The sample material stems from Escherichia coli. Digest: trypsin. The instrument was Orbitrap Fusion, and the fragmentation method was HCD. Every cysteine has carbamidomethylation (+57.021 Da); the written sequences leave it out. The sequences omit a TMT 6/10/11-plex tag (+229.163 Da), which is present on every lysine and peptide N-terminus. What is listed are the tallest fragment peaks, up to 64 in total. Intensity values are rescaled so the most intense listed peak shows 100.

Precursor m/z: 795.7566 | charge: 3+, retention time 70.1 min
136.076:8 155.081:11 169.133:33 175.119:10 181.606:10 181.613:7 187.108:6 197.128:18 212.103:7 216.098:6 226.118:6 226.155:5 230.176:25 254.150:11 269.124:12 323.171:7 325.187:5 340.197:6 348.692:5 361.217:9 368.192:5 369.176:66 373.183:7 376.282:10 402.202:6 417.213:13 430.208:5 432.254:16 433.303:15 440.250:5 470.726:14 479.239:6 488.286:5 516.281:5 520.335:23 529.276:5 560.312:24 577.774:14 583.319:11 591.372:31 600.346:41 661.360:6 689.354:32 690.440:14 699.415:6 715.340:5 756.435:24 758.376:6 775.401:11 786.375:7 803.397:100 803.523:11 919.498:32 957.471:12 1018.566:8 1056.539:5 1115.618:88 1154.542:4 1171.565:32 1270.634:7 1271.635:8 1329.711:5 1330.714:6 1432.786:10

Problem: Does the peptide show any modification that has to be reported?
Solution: No.

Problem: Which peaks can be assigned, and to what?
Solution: 803.397 b5, 1115.618 y10, 369.176 internal PGVD, 600.346 y5, 169.133 internal VP-CO, 919.498 y8, 689.354 b4, 1171.565 b9, 756.435 y7, 560.312 b3, 197.128 internal VP, 432.254 b2, 417.213 internal PVYG, 269.124 internal NPG, 957.471 b7, 775.401 a5, 583.319 y5-NH3, 254.150 internal PGV, 155.081 internal PG, 175.119 y1, 361.217 b1, 136.076 imm Y, 1271.635 b10 M+1, 1018.566 y9, 212.103 internal NP, 373.183 y3-NH3, 786.375 b5-NH3, 1270.634 b10, 661.360 a4, 216.098 internal NT, 1330.714 y12 M+1, 699.415 y6, 325.187 internal PIN, 1056.539 b8, 368.192 internal NPGV, 1329.711 y12, 516.281 internal PVYGV, 1154.542 b9-NH3

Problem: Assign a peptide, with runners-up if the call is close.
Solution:
  MAQENPGVDVPVYGVPINTR (firm)

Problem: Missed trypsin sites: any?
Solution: No site was missed.

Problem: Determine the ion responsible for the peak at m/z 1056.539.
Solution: The m/z 1056.539 peak is b8, meaning the first 8 residues (MAQENPGV), charge 1+.

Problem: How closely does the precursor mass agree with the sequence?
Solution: Calculated m/z: 795.7526; error: +5.0 ppm.